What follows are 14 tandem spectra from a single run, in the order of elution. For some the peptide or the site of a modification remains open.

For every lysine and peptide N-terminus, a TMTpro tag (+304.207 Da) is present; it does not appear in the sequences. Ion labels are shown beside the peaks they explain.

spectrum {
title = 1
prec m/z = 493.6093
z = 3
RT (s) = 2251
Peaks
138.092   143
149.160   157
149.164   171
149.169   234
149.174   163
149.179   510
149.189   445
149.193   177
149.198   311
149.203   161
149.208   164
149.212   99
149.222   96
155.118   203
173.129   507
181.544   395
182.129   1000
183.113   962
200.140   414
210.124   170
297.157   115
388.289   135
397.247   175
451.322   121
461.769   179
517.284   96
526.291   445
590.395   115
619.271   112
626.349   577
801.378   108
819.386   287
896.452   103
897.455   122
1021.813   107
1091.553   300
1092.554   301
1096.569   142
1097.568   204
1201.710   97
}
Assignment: unknown

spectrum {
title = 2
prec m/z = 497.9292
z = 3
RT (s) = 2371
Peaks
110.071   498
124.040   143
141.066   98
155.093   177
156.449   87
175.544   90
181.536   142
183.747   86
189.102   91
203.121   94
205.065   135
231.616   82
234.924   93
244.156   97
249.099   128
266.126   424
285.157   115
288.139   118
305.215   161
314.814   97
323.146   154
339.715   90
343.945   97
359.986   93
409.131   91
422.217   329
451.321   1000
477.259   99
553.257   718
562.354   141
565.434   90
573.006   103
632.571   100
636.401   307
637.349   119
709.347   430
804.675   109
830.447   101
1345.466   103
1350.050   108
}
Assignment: unidentified

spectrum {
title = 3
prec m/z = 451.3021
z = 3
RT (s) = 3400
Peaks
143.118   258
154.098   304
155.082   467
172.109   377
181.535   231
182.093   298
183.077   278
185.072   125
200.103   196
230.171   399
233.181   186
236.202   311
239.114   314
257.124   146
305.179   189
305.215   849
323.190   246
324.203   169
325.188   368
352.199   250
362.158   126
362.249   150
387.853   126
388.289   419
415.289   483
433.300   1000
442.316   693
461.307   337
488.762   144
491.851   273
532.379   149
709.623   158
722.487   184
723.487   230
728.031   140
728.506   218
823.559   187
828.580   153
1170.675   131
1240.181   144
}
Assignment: unassigned

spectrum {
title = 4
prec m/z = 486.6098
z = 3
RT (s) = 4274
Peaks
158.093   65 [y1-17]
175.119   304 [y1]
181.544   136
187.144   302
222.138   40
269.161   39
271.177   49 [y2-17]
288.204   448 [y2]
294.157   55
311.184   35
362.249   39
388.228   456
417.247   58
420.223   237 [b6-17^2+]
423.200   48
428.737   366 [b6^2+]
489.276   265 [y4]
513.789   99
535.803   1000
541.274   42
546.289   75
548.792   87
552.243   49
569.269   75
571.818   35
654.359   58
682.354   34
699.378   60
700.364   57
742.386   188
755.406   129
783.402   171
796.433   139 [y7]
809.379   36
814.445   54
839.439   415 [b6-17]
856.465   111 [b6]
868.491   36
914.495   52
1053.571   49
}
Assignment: TQAGHGINSLR - 45%; alternatively EAPGPREELR - 15%
More than one peptide fits the precursor and some of the fragments.

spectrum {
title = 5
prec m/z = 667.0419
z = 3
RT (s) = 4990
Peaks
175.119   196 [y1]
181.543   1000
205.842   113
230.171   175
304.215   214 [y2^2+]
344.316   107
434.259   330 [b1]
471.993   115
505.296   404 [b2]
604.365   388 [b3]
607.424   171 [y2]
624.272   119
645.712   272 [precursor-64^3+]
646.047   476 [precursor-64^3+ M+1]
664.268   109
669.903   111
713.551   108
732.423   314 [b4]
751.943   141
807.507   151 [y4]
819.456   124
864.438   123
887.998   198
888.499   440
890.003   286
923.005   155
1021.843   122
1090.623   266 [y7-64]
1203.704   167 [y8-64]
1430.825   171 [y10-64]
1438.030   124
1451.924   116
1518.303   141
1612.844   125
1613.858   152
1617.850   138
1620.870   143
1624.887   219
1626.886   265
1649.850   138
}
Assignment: EAVQLM(ox)AEAEKR - 85%
Modified residues: oxidation on M6; Chemical formula: C73[13C]14H149N19[15N]4O27S; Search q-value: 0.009; From protein: Beta-soluble NSF attachment protein (Napb, P28663)

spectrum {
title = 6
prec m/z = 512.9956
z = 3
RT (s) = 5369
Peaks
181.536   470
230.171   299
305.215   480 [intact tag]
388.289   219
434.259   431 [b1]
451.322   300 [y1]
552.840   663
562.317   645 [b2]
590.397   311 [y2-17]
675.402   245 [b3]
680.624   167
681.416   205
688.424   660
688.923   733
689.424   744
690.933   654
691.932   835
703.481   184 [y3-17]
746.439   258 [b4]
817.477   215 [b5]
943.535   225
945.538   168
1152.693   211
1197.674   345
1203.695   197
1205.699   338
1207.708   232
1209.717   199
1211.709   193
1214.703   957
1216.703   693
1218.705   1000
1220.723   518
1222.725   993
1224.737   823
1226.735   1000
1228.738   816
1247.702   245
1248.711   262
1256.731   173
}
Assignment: EQLAALRK - 90%
Modified residues: only the fixed ones; Chemical formula: C56[13C]14H123N15[15N]4O18; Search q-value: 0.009; From protein: ATPase inhibitor, mitochondrial (Atp5if1, O35143)

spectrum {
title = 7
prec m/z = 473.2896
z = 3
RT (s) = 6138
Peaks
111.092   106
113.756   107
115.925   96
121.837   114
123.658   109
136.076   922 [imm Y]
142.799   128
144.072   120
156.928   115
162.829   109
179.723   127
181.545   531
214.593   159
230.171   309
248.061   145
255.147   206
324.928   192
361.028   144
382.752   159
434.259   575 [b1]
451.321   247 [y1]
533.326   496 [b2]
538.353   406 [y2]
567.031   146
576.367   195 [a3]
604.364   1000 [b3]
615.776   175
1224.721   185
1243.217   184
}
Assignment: EVAIYSK - 75%

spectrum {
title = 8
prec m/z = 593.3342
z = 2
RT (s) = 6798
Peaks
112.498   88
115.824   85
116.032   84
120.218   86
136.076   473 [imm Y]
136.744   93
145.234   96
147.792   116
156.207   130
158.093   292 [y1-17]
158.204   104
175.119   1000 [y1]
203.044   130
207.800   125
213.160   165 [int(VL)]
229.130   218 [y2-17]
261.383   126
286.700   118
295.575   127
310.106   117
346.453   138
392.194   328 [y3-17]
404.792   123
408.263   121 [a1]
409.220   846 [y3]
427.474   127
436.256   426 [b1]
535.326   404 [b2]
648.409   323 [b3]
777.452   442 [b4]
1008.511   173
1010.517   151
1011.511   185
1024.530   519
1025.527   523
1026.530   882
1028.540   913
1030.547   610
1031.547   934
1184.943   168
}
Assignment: MVLEYAR - 60%

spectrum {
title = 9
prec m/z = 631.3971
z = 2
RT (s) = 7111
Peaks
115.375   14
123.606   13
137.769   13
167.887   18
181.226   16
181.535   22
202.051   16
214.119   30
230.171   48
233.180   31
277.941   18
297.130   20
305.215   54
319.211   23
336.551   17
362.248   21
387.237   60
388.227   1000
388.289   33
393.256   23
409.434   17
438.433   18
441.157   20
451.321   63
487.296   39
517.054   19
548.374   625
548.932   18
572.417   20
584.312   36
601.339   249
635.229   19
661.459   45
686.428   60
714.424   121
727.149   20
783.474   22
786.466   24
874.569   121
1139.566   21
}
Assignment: no reliable match

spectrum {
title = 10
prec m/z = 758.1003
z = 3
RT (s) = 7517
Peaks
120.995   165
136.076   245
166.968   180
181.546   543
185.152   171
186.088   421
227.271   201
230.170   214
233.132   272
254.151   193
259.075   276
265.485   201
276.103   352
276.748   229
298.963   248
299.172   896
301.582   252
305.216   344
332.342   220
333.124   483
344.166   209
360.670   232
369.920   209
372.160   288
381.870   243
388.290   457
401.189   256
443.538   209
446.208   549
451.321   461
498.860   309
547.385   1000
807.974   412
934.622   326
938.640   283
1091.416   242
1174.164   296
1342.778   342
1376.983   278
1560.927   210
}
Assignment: not identified

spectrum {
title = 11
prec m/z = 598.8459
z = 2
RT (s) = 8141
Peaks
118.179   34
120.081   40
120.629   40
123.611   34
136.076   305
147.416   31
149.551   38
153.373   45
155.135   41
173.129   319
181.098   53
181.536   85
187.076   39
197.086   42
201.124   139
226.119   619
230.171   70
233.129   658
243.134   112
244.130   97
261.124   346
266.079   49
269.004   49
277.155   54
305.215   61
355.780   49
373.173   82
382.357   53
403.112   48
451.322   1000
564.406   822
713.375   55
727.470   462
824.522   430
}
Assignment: unassigned

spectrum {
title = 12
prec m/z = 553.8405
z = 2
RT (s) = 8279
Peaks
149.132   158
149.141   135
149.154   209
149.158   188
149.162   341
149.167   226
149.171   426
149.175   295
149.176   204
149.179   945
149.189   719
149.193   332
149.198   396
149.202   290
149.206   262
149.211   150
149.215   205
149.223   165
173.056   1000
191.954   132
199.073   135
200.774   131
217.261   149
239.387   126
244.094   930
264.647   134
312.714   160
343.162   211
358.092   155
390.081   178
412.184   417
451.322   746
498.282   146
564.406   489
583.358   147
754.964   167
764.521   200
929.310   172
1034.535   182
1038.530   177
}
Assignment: not identified

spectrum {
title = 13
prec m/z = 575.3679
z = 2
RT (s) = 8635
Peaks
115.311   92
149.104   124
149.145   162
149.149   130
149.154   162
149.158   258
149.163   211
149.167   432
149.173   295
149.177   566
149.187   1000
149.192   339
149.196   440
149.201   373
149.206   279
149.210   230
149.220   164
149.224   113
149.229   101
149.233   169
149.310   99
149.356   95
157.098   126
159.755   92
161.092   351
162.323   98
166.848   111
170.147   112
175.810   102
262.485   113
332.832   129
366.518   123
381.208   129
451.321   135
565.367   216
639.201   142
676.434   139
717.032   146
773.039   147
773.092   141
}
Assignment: none found

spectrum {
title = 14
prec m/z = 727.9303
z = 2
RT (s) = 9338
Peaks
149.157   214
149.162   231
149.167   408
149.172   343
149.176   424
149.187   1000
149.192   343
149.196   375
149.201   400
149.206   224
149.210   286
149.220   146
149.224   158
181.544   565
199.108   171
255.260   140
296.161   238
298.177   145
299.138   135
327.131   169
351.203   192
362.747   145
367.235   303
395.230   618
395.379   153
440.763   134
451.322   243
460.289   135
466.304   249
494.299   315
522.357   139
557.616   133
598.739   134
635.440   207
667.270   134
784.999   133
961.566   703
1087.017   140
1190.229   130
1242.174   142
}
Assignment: no reliable match

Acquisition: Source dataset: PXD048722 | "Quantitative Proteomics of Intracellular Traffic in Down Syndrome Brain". The analysed material came from Mus musculus. Recorded for this sample: strain: Ts65Dn x B6C3F1 offspring; material: cerebral cortex synaptic fraction; extract: Triton-insoluble synaptic fraction. Enzymatic digestion was performed using trypsin. Mass spectrometer used: Orbitrap Fusion.